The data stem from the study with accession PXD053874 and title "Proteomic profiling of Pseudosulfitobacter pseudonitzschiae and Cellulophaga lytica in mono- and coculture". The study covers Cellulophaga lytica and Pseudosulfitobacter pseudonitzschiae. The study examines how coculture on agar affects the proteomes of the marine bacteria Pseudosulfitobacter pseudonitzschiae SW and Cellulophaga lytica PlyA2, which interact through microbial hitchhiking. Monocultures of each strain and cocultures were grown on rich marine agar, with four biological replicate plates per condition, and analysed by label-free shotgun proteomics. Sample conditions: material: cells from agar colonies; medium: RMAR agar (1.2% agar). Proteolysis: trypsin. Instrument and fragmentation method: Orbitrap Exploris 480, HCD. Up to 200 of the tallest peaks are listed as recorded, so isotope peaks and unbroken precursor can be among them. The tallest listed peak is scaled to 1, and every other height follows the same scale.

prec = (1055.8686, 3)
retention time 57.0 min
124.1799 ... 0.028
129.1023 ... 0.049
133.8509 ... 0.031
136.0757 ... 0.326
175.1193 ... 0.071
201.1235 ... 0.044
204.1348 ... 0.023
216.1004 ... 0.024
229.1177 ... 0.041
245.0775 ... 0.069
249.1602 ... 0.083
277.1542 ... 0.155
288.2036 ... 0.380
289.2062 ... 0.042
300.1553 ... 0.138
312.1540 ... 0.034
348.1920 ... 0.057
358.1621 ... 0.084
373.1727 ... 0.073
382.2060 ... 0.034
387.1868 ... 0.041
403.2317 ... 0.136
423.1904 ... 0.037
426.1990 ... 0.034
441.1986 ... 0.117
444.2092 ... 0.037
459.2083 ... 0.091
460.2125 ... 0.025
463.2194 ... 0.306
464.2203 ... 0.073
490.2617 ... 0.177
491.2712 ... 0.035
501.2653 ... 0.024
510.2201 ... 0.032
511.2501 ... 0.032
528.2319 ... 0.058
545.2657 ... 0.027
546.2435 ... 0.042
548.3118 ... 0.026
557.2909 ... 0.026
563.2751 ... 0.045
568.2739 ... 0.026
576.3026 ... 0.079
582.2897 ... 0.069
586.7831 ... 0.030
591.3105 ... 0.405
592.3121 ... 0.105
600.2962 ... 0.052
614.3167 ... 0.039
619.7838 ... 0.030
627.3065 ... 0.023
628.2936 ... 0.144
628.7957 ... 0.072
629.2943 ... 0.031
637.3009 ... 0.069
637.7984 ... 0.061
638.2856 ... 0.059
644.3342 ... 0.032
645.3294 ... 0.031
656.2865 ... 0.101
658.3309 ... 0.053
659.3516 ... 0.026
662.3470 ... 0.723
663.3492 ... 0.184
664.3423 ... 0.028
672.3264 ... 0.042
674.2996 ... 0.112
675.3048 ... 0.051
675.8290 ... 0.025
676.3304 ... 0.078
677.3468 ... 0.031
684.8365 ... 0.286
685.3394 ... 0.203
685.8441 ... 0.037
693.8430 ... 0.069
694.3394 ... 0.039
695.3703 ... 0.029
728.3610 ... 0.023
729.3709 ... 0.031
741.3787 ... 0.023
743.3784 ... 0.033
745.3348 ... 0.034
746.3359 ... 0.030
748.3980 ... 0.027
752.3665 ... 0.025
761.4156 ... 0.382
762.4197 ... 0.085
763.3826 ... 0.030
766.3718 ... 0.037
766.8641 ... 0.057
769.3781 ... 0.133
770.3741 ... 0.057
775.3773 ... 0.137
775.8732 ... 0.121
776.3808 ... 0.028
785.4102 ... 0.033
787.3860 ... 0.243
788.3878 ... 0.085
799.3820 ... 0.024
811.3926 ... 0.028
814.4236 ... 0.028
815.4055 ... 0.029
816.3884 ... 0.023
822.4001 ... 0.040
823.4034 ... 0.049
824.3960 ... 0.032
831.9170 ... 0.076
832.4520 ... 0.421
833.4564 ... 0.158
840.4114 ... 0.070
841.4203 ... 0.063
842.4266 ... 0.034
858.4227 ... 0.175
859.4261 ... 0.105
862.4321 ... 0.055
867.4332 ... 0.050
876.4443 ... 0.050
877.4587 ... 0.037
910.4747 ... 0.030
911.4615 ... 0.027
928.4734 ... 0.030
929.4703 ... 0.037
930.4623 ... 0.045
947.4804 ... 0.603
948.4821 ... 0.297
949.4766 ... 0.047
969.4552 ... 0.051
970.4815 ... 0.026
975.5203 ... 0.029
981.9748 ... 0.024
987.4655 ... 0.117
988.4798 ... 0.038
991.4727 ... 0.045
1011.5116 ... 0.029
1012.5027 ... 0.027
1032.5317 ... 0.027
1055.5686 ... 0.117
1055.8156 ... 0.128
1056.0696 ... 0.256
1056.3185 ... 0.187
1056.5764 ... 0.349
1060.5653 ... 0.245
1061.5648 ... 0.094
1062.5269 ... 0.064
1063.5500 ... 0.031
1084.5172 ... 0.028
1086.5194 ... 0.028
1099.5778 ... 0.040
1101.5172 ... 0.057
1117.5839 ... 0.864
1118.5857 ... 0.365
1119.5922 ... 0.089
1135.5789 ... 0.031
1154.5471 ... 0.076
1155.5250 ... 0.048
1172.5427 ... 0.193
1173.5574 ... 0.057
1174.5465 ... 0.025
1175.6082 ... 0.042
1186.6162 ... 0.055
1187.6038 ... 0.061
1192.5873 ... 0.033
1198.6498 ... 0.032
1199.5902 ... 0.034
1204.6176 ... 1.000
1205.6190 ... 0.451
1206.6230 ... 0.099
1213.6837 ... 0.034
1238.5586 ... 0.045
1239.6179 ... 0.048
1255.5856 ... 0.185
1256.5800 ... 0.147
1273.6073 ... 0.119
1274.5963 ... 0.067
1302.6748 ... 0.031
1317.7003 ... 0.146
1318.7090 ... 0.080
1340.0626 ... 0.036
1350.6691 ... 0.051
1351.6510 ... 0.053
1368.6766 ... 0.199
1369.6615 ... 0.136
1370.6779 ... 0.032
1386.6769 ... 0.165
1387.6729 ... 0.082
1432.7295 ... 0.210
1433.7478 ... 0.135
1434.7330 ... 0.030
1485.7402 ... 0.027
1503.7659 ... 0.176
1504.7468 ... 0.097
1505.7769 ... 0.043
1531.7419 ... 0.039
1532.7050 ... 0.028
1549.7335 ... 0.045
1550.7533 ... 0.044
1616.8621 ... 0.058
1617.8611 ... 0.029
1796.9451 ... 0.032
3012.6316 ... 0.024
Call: EDLTSQLAENATIYLADISGLDAVATSDLR
Match confidence: 99%
Chemical formula: C135H221N35O52
Calculated mass: 3164.5725 Da
Precursor mass error: +3.6 ppm
Backbone bonds with an ion: 27 of 29
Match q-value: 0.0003
Species: Cellulophaga lytica
Cleavage: one end was not made by the enzyme
Stretches of unproven order: E1-D2, T12-I13
Annotation: 175.12 is y1, 288.20 is y2, 403.23 is y3, 490.26 is y4, 591.31 is y5, 662.35 is y6, 761.42 is y7, 832.45 is y8, 947.48 is y9, 1060.57 is y10, 1117.58 is y11, 1204.62 is y12, 1317.70 is y13, 659.35 is y13 2+, 1432.73 is y14, 1503.77 is y15, 1616.86 is y16, 245.08 is b2, 358.16 is b3, 459.21 is b4, 546.24 is b5, 674.30 is b6, 787.39 is b7, 858.42 is b8, 987.47 is b9, 1101.52 is b10, 1172.54 is b11, 1386.68 is b13, 1549.73 is b14, 644.33 is y6-H2O, 929.47 is y9-H2O, 930.46 is y9-NH3, 1099.58 is y11-H2O, 1186.62 is y12-H2O, 743.38 is y15-H2O 2+, 441.20 is b4-H2O, 528.23 is b5-H2O, 656.29 is b6-H2O, 769.38 is b7-H2O, 840.41 is b8-H2O, 969.46 is b9-H2O, 1155.53 is b11-NH3, 1255.59 is b12-H2O, 1368.68 is b13-H2O, 1369.66 is b13-NH3, 1531.74 is b14-H2O, 1532.71 is b14-NH3, 201.12 is internal IS, 216.10 is internal SQ, 229.12 is internal DL, 249.16 is internal IY-CO, 277.15 is internal IY, 300.16 is internal LAD, 348.19 is internal YLA, 373.17 is internal DISG, 387.19 is internal ADIS, 463.22 is internal YLAD, 136.08 is Y immonium, 289.21 is y2 iso1, 460.21 is b4 iso1, 464.22 is internal YLAD iso1, 592.31 is y5 iso1, 663.35 is y6 iso1, 675.30 is b6 iso1, 762.42 is y7 iso1, 788.39 is b7 iso1, 833.46 is y8 iso1, 841.42 is b8-H2O iso1, 842.43 is b8-H2O iso2, 859.43 is b8 iso1, 948.48 is y9 iso1, 1061.56 is y10 iso1, 1118.59 is y11 iso1, 1119.59 is y11 iso2, 1205.62 is y12 iso1, 1206.62 is y12 iso2, 1256.58 is b12-H2O iso1, 1318.71 is y13 iso1, 1387.67 is b13 iso1, 1617.86 is y16 iso1